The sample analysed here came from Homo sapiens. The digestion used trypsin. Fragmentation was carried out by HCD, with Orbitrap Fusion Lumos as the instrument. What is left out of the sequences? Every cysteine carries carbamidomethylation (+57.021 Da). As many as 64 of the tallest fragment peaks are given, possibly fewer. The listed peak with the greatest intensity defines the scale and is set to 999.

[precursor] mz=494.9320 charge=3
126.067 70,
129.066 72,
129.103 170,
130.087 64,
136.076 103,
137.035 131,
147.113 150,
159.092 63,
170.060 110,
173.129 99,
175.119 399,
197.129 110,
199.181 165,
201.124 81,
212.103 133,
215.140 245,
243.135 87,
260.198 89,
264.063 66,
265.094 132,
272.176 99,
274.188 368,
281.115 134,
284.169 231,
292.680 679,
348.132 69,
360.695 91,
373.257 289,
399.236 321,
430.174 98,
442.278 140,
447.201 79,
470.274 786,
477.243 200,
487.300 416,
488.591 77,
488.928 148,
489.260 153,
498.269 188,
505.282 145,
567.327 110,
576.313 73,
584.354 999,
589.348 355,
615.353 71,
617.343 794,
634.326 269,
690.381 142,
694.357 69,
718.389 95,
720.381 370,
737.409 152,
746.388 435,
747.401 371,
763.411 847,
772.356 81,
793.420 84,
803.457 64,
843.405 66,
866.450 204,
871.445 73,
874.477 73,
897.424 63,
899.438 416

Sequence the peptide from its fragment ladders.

The precursor's neutral mass is 1481.774 Da, given m/z 494.9320 and charge 3+.

y series from the C-terminal end, starting value H2O + H+ (19.018):
y1 175.119: +156.101 = R
y2 274.188: +99.069 = V
y3 373.257: +99.069 = V
y4 487.300: +114.043 = N
y5 584.354: +97.054 = P
y6 737.409: +153.055 = H(+15.99)
y7 866.450: +129.041 = E
Difference between MH+ and the last y ion: 616.33 = a gap that this step does not resolve

We read the b series from the N-terminus, starting from a proton (1.007):
b(n) 399.236: +398.229 = a gap that this step does not resolve
b(n) 470.274: +71.038 = A
b(n) 617.343: +147.069 = F
b(n) 746.388: +129.045 = E
b(n) 899.438: +153.050 = H(+15.99)

These singly charged ions give only part of the sequence: [398.229]AFEH(+15.99)PNVVR.

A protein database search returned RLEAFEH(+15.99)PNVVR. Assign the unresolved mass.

RLE accounts for the 398.229 gap (calc. 398.228).
Total: 1481.774 Da calculated, 1481.774 Da from the precursor.

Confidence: 90%
Peaks accounted for:
584.354,y5
617.343,b5
470.274,b4
292.680,y5^2
746.388,b6
899.438,b7
487.300,y4
175.119,y1
720.381,y6-NH3
274.188,y2
589.348,a5
399.236,b3
373.257,y3
215.140,internal LE-CO
284.169,y5-NH3^2
866.450,y7
489.260,precursor-NH3^3
737.409,y6
488.928,precursor-H2O^3
442.278,a4
212.103,internal PN
567.327,y5-NH3
430.174,internal FEH(+15.99)
718.389,a6
360.695,y6-NH3^2
243.135,internal LE
871.445,a7